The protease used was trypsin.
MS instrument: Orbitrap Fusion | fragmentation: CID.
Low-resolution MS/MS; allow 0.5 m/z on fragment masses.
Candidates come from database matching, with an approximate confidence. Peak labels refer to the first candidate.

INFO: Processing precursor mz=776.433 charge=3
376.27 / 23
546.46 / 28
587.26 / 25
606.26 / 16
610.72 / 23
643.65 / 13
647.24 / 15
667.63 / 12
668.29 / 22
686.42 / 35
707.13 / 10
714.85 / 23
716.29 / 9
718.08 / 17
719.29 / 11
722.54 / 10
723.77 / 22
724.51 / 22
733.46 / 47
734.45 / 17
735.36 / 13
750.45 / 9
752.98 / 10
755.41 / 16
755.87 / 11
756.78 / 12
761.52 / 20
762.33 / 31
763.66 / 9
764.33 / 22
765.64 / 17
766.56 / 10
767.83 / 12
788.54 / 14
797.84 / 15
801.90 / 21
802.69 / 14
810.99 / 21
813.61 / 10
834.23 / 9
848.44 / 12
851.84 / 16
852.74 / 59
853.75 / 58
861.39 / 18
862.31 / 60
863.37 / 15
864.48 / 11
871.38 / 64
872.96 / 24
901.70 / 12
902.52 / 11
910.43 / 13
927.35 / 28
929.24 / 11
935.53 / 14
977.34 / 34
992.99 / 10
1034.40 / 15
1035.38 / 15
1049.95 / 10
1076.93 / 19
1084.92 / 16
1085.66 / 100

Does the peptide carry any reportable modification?
Yes, it has a TMT 6/10/11-plex tag on the N-terminus, a TMT 6/10/11-plex tag on K4 and a TMT 6/10/11-plex tag on K14.

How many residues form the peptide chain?
A total of 14 residues.

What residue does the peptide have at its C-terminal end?
Lysine, i.e. K.

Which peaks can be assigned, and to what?
| m/z | ion |
|---|---|
| 871.38 | y11++ |
| 862.31 | y6+ |
| 733.46 | b8++ |
| 762.33 | b9++ |
| 546.46 | b5++ |
| 587.26 | b3+ |
| 376.27 | y1+ |
| 861.39 | b11++ |
| 606.26 | y3+ |
| 863.37 | y6+ M+1 |
| 992.99 | y13++ |

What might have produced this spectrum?
[TMT6plex]-LEDK[TMT6plex]FENMGAQMVK[TMT6plex]
Confidence in the match: very strong, 99%

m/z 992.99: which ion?
m/z 992.99 is assigned as y13++, that is, the last 13 residues (EDKFENMGAQMVK), charge 2+.